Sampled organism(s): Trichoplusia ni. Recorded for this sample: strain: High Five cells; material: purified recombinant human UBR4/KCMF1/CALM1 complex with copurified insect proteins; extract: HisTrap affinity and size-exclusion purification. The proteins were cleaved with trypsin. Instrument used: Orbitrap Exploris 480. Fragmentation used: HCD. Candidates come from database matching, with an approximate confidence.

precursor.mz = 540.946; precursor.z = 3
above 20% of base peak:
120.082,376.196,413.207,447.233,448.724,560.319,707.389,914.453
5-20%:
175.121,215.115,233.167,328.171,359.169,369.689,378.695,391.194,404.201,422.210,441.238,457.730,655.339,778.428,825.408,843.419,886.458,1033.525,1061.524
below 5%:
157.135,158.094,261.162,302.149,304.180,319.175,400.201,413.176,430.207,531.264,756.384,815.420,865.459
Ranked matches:
1. FRHVDTSAFLAGSGR (prob. 99%)
Modified residues: none | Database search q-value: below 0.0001 | From protein: Stromal cell-derived factor 2 (LOC113492843, A0A7E5VDG0)
Assigned peaks: 120.082 (immonium F), 158.094 (y1-17), 175.121 (y1), 215.115 (y2-17), 233.167 (internal FL-28), 261.162 (internal FL), 302.149 (y3-17), 304.180 (b2), 319.175 (y3), 328.171 (b5^2), 359.169 (y4-17), 369.689 (b6-18^2), 376.196 (y4), 378.695 (b6^2), 413.207 (b7-18^2), 422.210 (b7^2), 430.207 (y5-17), 441.238 (b3), 447.233 (y5), 448.724 (b8-18^2), 457.730 (b8^2), 531.264 (b9^2), 560.319 (y6), 655.339 (b5), 707.389 (y7), 756.384 (b6), 778.428 (y8), 815.420 (a7), 825.408 (b7-18), 843.419 (b7), 865.459 (y9), 886.458 (a8), 914.453 (b8), 1033.525 (a9), 1061.524 (b9)